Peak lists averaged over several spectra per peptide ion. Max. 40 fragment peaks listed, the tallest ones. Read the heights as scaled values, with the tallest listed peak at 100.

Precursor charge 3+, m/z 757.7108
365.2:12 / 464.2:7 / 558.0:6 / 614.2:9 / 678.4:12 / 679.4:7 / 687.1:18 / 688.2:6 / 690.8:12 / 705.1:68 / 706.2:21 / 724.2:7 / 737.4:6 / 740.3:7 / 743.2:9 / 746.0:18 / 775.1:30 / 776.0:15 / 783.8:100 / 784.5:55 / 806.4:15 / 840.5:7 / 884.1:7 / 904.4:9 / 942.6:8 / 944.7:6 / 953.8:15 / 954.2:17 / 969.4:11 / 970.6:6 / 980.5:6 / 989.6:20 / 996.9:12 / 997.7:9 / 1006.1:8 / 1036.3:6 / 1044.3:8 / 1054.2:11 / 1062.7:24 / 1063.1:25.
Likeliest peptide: FLDESLPLENGSYQDVVAFK [confident, 99%]
Mods: none
Molecular formula: C104H155N23O34
Monoisotopic mass: 2270.1107 Da
Explained intensity: 65%
Protein match: Malate synthase G (glcB, P37330)
Residues: 173-192
Species: Escherichia coli
Order taken from the database: D3-E4, P7-E9, N10-S12, D15-V16, F19-K20
Annotated peaks: 365.2 [y3], 464.2 [y4], 614.2 [y11++], 678.4 [y6], 679.4 [y6 13C], 705.1 [b6], 706.2 [b6 13C], 775.1 [y14-H2O++], 783.8 [y14++], 806.4 [y7], 840.5 [y15++], 884.1 [y16++], 904.4 [b16++], 954.2 [b17++], 969.4 [y8], 970.6 [y8 13C], 980.5 [b18-H2O++], 989.6 [b18++], 996.9 [y18-H2O++], 1006.1 [y18++], 1044.3 [b9], 1054.2 [b19-H2O++ or y19-NH3++], 1062.7 [y19++]

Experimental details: Sample origin: Escherichia coli. Peptide fragmentation: CID. Expect fragment mass errors of up to 0.5 m/z.